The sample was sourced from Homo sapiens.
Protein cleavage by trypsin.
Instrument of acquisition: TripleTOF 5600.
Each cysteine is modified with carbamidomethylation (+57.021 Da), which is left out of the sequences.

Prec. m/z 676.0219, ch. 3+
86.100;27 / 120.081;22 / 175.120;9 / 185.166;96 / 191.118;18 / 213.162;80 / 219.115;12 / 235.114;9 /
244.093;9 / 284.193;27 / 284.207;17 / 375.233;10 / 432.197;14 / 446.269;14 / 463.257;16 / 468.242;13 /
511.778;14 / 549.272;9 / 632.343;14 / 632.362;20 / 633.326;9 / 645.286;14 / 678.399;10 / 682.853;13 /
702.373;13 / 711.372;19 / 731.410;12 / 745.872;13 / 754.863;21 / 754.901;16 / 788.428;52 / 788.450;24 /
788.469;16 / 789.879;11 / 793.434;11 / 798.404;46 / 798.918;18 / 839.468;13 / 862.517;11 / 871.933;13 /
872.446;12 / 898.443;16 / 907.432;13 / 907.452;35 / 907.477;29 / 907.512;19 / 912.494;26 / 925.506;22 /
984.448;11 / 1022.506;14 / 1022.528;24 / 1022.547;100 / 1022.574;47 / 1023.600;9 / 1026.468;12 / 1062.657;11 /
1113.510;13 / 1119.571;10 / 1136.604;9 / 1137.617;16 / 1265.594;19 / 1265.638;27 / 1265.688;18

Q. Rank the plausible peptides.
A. LVAFSSGVENPHGVWAVTR
Certainty: confident, 99%

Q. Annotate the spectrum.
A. F immonium 120.081 | y1 175.120 | a2 185.166 | internal-AF-CO 191.118 | b2 213.162 | internal-AF 219.115 | internal-EN 244.093 | b3 284.193 | y3 375.233 | y4 446.269 | y8++ 463.257 | y9++ 511.778 | y5 632.343 | y11++ 633.326 | y12++ 682.853 | y13-H2O++ 702.373 | y13++ 711.372 | y6 731.410 | y14-H2O++ 745.872 | y7 788.450 | y15-NH3++ 789.879 | y15++ 798.404 | y16++ 871.933 | b9-H2O 872.446 | y17-H2O++ 898.443 | y17++ 907.452 | y8-H2O 907.477 | y8 925.506 | y9 1022.547 | y10-NH3 1119.571 | y10 1136.604 | y11 1265.638

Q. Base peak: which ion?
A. m/z 1022.547 is labelled y9, which refers to the last 9 residues (PHGVWAVTR), charge 1+.

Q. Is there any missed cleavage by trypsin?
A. Zero.

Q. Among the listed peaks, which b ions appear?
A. b2 and b3.